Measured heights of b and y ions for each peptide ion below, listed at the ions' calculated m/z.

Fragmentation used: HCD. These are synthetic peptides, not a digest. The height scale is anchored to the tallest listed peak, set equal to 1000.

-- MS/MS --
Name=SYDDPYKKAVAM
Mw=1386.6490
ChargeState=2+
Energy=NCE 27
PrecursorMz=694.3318
        mz         RA        Ion
 1167.5681        502        b10
 1137.5609        406        y10
 1068.4996        450         b9
  907.5070       1000         y8
  619.8062        452      b11²⁺
  584.2877        462      b10²⁺
  481.1565        446         b4
  251.1026        646         b2
  221.0954        305         y2
  150.0583        383         y1

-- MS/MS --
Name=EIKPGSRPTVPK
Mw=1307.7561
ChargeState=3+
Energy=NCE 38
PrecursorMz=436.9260
        mz         RA        Ion
  938.5418        172         y9
  841.4890        105         y8
  533.8220         28      y10²⁺
  533.3062         27      b10²⁺
  469.7745        431       y9²⁺
  421.2481         55       y8²⁺
  271.1708         27       y5²⁺
  244.1656       1000         y2
  243.1339         29         b2
  147.1128        407         y1

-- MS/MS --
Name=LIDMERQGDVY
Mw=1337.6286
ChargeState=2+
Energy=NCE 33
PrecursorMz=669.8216
        mz         RA        Ion
 1225.5518         90        y10
 1157.5619         82        b10
 1112.4677       1000         y9
 1058.4935        628         b9
  997.4407        241         y8
  943.4666         29         b8
  886.4451         28         b7
  866.4003        147         y7
  758.3865         63         b6
  737.3577        132         y6
  602.2854          9         b5
  581.2566         11         y5
  529.7504         56       b9²⁺
  342.2024        207         b3
  281.1496         81         y2
  227.1754        245         b2
  182.0812        271         y1

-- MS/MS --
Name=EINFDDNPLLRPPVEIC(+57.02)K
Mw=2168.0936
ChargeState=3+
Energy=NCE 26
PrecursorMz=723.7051
        mz         RA        Ion
 1321.7661         27        y11
 1111.6293         11         y9
  998.5452         43         y8
  963.9907        908      y16²⁺
  906.9693        538      y15²⁺
  875.4440         10      b15²⁺
  842.4440        158         y7
  833.4351       1000      y14²⁺
  775.9216        398      y13²⁺
  745.3913         20         y6
  718.4081        221      y12²⁺
  661.3867        417      y11²⁺
  619.2722         12         b5
  612.8603         38      y10²⁺
  556.3182         54       y9²⁺
  499.7762        140       y8²⁺
  421.7257         31       y7²⁺
  420.2275         43         y3
  357.1768         87         b3
  307.1435         88         y2
  243.1339        159         b2
  147.1128         34         y1

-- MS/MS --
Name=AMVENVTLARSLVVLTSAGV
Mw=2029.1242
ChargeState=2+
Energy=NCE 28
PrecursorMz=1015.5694
        mz         RA        Ion
 1596.9142        367        b15
 1483.8301        846        b14
 1386.8315        597        y14
 1384.7617        987        b13
 1285.6932        463        b12
 1101.6626        164        y11
 1085.5771        430        b10
  849.4846        184      b16²⁺
  742.4187        371      b14²⁺
  692.8845       1000      b13²⁺
  646.3770        160         y7
  644.3073        338         b6
  643.3503        385      b12²⁺
  586.8082        292      b11²⁺
  547.3086        392         y6
  543.2922        326      b10²⁺
  434.2245        366         y5
  431.1959        227         b4
  333.1768        259         y4
  302.1533        227         b3
  246.1448        312         y3
  203.0849        403         b2
  175.1077        351         y2

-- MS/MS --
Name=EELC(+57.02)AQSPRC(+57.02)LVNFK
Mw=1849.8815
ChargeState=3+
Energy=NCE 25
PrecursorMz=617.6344
        mz         RA        Ion
  861.4267         74      y14²⁺
  796.9055        443      y13²⁺
  740.3634        978      y12²⁺
  660.3481       1000      y11²⁺
  624.8295        347      y10²⁺
  560.8002        280       y9²⁺
  517.2842         71       y8²⁺
  408.2242         57         y3
  294.1812         59         y2
  259.0925        163         b2
  147.1128        219         y1

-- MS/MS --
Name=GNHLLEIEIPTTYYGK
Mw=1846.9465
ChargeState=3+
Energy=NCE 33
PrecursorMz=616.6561
        mz         RA        Ion
 1019.5520         52         b9
  942.4931         50         y8
  906.4680        556         b8
  829.4091       1000         y7
  777.4254        309         b7
  732.3563        227         y6
  664.3413        386         b6
  631.3086        174         y5
  535.2987        169         b5
  530.2609        137         y4
  453.7376         74       b8²⁺
  422.2146        218         b4
  415.2082        599       y7²⁺
  389.2163         24       b7²⁺
  367.1976        186         y3
  332.6743         23       b6²⁺
  309.1306        166         b3
  204.1343         86         y2
  147.1128         77         y1

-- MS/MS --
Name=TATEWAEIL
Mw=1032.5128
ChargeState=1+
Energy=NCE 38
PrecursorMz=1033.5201
        mz         RA        Ion
  789.3414         76         b7
  660.2988        354         b6
  589.2617        145         b5
  403.1823        342         b4
  274.1397        501         b3
  173.0921       1000         b2
  132.1019         55         y1

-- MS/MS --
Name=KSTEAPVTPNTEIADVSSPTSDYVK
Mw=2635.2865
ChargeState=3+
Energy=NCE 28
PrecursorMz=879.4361
        mz         RA        Ion
 1554.7646         53        b15
 1381.6846         78        y13
 1368.7006         50        b13
 1268.6005        388        y12
 1255.6165        267        b12
 1197.5634        373        y11
 1082.5364        292        y10
 1025.5262         61        b10
  983.4680       1000         y9
  962.4627         43      y18²⁺
  911.9389         52      y17²⁺
  896.4360        505         y8
  870.9362        121      b17²⁺
  827.4202         74      b16²⁺
  814.4305        624         b8
  809.4039        478         y7
  777.8859        169      b15²⁺
  720.3724        101      b14²⁺
  713.3828        205         b7
  684.8539        172      b13²⁺
  628.3119        234      b12²⁺
  614.3144         27         b6
  611.3035         60         y5
  563.7906        134      b11²⁺
  524.2715         42         y4
  517.2617        379         b5
  446.2245         60         b4
  409.2445         53         y3
  405.2056         34       y7²⁺
  246.1812         55         y2
  147.1128         97         y1

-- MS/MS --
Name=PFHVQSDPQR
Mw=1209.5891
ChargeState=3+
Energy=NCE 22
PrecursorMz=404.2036
        mz         RA        Ion
  811.3734         66         b7
  730.3478         68         y6
  609.3143         49         b5
  602.2892        390         y5
  557.2755        353       y9²⁺
  515.2573        109         y4
  481.2558        173         b4
  415.2118         78       y7²⁺
  406.1903        726       b7²⁺
  400.2303       1000         y3
  382.1874        222         b3
  365.6776         65       y6²⁺
  348.6768         95       b6²⁺
  305.1608        384       b5²⁺
  241.1315         28       b4²⁺
  200.6188        216       y3²⁺
  175.1190         99         y1

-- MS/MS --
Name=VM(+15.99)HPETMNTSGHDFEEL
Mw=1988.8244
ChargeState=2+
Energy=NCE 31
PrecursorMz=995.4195
        mz         RA        Ion
 1743.7279         87        y15
 1606.6689       1000        y14
 1509.6162         92        y13
 1453.5835         46        b13
 1380.5736        161        y12
 1338.5565         27        b12
 1279.5260         79        y11
 1201.4977         90        b11
 1148.4855        151        y10
 1144.4762         27        b10
 1057.4441         44         b9
 1034.4425        129         y9
  956.3964         68         b8
  945.8853         79      y16²⁺
  933.3948        117         y8
  929.8722        289      b16²⁺
  872.3676        373      y15²⁺
  865.3509        337      b15²⁺
  846.3629        189         y7
  842.3535         75         b7
  803.8381        153      y14²⁺
  800.8296        158      b14²⁺
  789.3414        226         y6
  727.2953        564      b13²⁺
  711.3130         54         b6
  669.7819         87      b12²⁺
  610.2654         70         b5
  384.1700        736         b3
  261.1445         36         y2
  247.1111        166         b2
  132.1019         36         y1

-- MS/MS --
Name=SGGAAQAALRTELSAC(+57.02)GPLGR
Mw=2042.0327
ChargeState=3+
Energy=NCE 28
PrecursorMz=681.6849
        mz         RA        Ion
 1384.7179         14        b15
 1313.6808          8        b14
 1226.6488         24        b13
 1160.5729         35        y11
 1113.5647         57        b12
 1059.5251         21        y10
  984.5221         13        b11
  978.5076         39      y20²⁺
  949.9969        142      y19²⁺
  930.4825        129         y9
  921.4861        117      y18²⁺
  885.9676        862      y17²⁺
  883.4744         27        b10
  850.4490        917      y16²⁺
  817.3985        225         y8
  786.4197       1000      y15²⁺
  750.9012        518      y14²⁺
  730.3665        138         y7
  727.3734         19         b9
  715.3826        195      y13²⁺
  692.8626          6      b15²⁺
  659.3293        258         y6
  658.8406        147      y12²⁺
  657.3441         15      b14²⁺
  614.2892         25         b8
  613.8280         26      b13²⁺
  557.2860         61      b12²⁺
  543.2521         41         b7
  499.2987        177         y5
  492.7647         21      b11²⁺
  472.2150         59         b6
  465.7449         13       y9²⁺
  409.2029         18       y8²⁺
  365.6869         18       y7²⁺
  344.1565        162         b5
  330.1683         52       y6²⁺
  273.1194        219         b4
  250.1530          6       y5²⁺
  232.1404         27         y2
  202.0822        285         b3
  175.1190         25         y1
  145.0608         68         b2

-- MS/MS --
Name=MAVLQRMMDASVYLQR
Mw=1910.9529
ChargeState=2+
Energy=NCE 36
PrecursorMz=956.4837
        mz         RA        Ion
 1333.6425        100        b12
 1213.5704        286        y10
 1082.5299        300         y9
 1076.5050        617         b9
  951.4894        129         y8
  836.4625       1000         y7
  699.3970        143         b6
  302.1533        495         b3
  203.0849        529         b2
  175.1190        704         y1